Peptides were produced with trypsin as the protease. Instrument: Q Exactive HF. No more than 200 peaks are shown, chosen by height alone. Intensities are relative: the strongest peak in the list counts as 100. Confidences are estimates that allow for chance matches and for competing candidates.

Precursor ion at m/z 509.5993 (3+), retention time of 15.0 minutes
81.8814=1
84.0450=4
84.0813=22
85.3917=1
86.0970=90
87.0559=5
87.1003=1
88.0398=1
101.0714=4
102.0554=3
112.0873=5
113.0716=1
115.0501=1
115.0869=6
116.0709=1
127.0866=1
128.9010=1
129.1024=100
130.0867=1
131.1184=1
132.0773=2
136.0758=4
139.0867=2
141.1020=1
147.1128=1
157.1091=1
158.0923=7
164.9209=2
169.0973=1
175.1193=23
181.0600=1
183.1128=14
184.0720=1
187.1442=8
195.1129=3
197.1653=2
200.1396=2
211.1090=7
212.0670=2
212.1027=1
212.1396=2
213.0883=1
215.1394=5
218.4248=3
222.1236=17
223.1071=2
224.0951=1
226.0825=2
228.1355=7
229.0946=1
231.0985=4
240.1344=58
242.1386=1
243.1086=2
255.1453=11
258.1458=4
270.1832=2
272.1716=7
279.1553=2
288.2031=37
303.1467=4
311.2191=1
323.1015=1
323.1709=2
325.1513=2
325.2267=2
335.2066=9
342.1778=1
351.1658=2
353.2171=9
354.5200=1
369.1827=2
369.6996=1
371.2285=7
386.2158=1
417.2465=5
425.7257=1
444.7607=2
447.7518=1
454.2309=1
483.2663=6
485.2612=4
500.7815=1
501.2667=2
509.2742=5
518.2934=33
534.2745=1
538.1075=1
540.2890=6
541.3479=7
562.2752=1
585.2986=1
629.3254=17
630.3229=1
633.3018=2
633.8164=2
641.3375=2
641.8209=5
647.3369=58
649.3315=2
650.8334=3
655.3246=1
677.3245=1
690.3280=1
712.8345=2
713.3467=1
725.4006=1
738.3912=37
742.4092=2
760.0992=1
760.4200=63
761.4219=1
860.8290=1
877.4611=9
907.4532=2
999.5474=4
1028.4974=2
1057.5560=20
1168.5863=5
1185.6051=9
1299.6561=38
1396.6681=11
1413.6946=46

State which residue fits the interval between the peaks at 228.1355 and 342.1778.
The distance between the peaks is 114.0423, which fits the residue mass of asparagine (N), 114.0429.

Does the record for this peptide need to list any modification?
No modification to report.

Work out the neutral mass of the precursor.
The calculation (m/z − 1.00728) × 3 returns 1525.776 Da.

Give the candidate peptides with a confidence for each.
  LNNQYRPTGPNPR - near certain, 99%

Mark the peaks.
84.0450 imm. Q-17, 86.0970 imm. L/I, 87.0559 imm. N, 87.1003 imm. L/I+i, 101.0714 imm. Q, 112.0873 imm. R-17, 136.0758 imm. Y, 157.1091 y1-18, 158.0923 y1-17, 175.1193 y1, 200.1396 a2, 211.1090 b2-17, 228.1355 b2, 242.1386 y4^2, 255.1453 y2-17, 272.1716 y2, 325.1513 b3-17, 342.1778 b3, 369.6996 y7^2, 386.2158 y3, 447.7518 y8^2, 483.2663 y4, 540.2890 y5, 562.2752 internal NQYR, 633.3018 b5, 641.3375 y6, 641.8209 y11-17^2, 738.3912 y7, 877.4611 y8-17, 1057.5560 y9, 1168.5863 y10-17, 1185.6051 y10, 1299.6561 y11, 1396.6681 y12-17, 1413.6946 y12

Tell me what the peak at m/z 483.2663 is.
m/z 483.2663 is y4: the last 4 residues (PNPR), charge 1+.

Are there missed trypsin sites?
None.

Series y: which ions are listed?
y1, y2, y3, y4, y5, y6, y7, y8, y9, y10, y11 and y12.